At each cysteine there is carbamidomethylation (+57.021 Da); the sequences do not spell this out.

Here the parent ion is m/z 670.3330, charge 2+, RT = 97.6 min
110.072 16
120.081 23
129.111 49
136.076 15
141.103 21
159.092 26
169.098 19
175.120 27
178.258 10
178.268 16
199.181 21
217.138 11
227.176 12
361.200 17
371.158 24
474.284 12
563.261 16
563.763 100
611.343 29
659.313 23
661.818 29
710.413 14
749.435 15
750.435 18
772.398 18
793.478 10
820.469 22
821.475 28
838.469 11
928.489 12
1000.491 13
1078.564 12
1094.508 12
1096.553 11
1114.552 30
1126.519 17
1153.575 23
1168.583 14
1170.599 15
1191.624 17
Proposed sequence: WGEEQVHIWR
P(correct): 0.99
Could also be: none
Theoretical neutral mass: 1338.6469 Da; Mass error: +3.4 ppm; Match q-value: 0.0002; Taxon: Rhizobium etli; Order not shown by the fragments: none
Annotation: 661.82 = precursor-17(2+) | 611.34 = y4 | 175.12 = y1 | 159.09 = immonium W | 1153.58 = y9 | 361.20 = y2 | 110.07 = immonium H | 710.41 = y5 | 474.28 = y3 | 838.47 = y6 | 1096.55 = y8

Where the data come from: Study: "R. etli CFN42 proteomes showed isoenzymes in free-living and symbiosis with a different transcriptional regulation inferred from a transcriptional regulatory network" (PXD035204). In terms of species, the sample is from Rhizobium etli CFN 42. The sample: strain: CFN42; material: bacteroids from root nodules; setting: symbiosis with Phaseolus vulgaris; time: 18 days post-inoculation. Proteolysis was carried out with trypsin. Instrument: LTQ, HCD.